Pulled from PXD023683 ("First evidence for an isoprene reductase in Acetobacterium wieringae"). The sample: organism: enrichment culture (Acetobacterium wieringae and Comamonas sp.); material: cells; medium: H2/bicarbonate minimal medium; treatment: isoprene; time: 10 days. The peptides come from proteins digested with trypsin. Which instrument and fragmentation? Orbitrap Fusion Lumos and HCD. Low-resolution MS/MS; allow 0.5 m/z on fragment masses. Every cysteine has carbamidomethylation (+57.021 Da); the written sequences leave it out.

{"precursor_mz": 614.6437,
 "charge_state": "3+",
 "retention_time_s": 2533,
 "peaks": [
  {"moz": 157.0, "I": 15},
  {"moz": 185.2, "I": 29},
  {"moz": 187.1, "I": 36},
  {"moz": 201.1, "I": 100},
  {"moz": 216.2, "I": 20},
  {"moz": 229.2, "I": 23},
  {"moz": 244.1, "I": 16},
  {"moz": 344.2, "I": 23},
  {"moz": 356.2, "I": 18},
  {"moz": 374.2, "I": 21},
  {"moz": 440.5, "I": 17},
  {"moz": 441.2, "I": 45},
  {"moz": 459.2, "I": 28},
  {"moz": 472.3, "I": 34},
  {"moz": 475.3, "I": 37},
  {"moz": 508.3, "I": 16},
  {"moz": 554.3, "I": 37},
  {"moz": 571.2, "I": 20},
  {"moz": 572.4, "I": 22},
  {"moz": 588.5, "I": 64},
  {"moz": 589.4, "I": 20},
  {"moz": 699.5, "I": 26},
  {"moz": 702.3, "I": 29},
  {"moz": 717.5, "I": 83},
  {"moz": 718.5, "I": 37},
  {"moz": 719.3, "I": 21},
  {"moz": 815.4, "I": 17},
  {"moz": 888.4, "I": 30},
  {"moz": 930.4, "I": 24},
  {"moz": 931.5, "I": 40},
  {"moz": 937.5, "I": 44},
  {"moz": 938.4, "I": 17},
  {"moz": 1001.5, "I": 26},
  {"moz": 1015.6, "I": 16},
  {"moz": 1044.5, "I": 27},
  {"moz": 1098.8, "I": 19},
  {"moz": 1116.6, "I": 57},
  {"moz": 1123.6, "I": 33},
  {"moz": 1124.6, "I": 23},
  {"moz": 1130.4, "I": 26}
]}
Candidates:
1. DIETLFGEGYELTNIK [0.99]
Molecular formula: C83H128N18O29 | Explained intensity: 51% | Backbone bonds with an ion: 9 of 15 | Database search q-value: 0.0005 | Residues the ladder does not order: D1-I2, E3-T4, G7-E8, G9-Y10, N14-K16
Fragment matches:
| m/z | ion |
|---|---|
| 201.1 | a_2 |
| 717.5 | y_6 |
| 588.5 | y_5 |
| 937.5 | y_8 |
| 718.5 | y_6 isotope |
| 554.3 | b_5-H2O or b_10-H2O++ |
| 475.3 | y_4 |
| 1123.6 | y_10 |
| 459.2 | b_4 |
| 699.5 | y_6-H2O |
| 229.2 | b_2 |
| 1124.6 | y_10 isotope |
| 572.4 | b_5 |
| 374.2 | y_3 |
| 589.4 | y_5 isotope |
| 356.2 | y_3-H2O |
| 938.4 | y_8 isotope |